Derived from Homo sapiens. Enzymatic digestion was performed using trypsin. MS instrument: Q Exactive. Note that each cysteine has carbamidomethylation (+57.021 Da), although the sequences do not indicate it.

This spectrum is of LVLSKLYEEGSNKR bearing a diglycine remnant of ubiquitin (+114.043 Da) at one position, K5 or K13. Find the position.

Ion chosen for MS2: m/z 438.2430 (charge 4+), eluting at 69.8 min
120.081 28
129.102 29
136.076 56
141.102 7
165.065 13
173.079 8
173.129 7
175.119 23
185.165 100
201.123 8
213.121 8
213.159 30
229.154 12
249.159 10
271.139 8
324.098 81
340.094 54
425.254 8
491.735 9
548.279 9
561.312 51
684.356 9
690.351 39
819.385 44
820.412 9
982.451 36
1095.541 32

Answer: K5 (LVLSK[GG]LYEEGSNKR). The fragment evidence, y5 at 561.312, y6 at 690.351 and y7 at 819.385, agrees with K5 but not with K13.

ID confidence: 0.99
Assignments:
mz,ion
175.119,y1 +R
561.312,y5
690.351,y6 +E
819.385,y7 +E
982.451,y8 +Y
491.735,y8++
1095.541,y9 +L
548.279,y9++
213.159,b2 +LV
185.165,a2
173.129,int. LS-CO
201.123,int. LS
136.076,imm Y